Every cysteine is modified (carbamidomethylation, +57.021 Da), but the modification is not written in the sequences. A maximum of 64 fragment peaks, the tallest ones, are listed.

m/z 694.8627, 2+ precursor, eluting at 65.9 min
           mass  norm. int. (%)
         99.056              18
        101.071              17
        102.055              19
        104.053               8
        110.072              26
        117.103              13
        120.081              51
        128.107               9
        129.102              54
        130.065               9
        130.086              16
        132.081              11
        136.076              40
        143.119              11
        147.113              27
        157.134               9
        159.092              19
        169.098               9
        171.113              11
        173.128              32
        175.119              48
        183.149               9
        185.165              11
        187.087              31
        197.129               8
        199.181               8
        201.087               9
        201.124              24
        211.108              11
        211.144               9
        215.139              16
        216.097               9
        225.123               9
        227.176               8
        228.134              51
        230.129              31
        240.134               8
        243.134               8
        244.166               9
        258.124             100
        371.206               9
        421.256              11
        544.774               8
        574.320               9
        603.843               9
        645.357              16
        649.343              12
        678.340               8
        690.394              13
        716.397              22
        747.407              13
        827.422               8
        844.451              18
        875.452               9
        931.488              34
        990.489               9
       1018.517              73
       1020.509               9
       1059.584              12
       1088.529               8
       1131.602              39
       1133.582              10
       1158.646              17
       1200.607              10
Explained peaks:
y1 +R 175.119
y6 716.397
y7 +Q 844.451
y8 +S 931.488
y9 +S 1018.517
y10 +L 1131.602
b2 +AW 258.124
b3 +L 371.206
y7-NH3 827.422
a2 230.129
immonium Q 101.071
immonium E 102.055
immonium W 159.092
Peptide: AWLSSQVAELER, confident
PTMs: none
Molecular formula: C61H97N17O20
Matched intensity: 36%
Bonds covered: 6 of 11
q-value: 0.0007
Protein's organism: Homo sapiens
Measured neutral mass: 1387.711 Da

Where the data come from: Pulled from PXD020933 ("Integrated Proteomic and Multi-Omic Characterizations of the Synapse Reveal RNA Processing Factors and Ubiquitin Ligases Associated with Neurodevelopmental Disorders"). Species listed for the study: Homo sapiens and Mus musculus. Sample details: strain: hiPSC-derived induced neurons; material: induced neurons; time: 3 weeks; extract: postsynaptic density fraction. Digested with trypsin. Measured on Q Exactive (HCD).